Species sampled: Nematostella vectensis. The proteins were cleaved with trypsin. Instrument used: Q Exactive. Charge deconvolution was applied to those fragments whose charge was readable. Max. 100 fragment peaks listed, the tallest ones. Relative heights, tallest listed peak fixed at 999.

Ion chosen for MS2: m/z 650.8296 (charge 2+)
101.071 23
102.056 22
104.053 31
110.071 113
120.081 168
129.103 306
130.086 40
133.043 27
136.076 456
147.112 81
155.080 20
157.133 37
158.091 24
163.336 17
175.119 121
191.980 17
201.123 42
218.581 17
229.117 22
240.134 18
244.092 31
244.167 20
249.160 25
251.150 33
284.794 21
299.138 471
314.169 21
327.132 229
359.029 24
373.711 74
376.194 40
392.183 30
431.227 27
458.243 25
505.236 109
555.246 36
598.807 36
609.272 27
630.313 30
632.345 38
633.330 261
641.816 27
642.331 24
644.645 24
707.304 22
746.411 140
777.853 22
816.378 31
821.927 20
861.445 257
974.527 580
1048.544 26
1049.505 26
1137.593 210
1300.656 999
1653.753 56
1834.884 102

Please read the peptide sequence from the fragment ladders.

The 2+ precursor ion, m/z 650.8296, has neutral mass 1299.645 Da.

Stepping through the y ions from the C-terminus, beginning from water plus a proton (19.018):
y1 175.119: +156.101 = R
y3 376.194: +201.075 = perhaps N + S (order unknown)
y4 505.236: +129.042 = E
y5 633.330: +128.094 = K
y6 746.411: +113.081 = L/I
y7 861.445: +115.034 = D
y8 974.527: +113.082 = L/I
y9 1137.593: +163.066 = Y
From: last y ion; to: whole peptide (MH+); difference: 163.06 = Y

b ladder (N-terminus first), start = proton (1.007):
b2 327.132: +326.125 = possibly Y + Y
b4 555.246: +228.114 = perhaps D + L/I, or E + V (order unknown)

What the steps support is YYLDLKE{201.075}R; they leave the rest open. Read L as L or I.

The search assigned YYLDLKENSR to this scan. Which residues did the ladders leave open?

201.075 Da is NS, whose residues add up to 201.075.
Calculated mass 1299.646 Da; observed 1299.645 Da.

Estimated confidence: secure
Marked peaks:
prec 1300.656
y8 974.527
a2 299.138
immonium Y 136.076
y5 633.330
y7 861.445
b2 327.132
y9 1137.593
y6 746.411
y1 175.119
y4 505.236
y6^2 373.711
int. LD-CO 201.123
y3 376.194
b4 555.246
int. EN 244.092
int. YLD 392.183
prec-H2O^2 641.816
y7^2 431.227
y1-NH3 158.091
immonium E 102.056
int. LD 229.117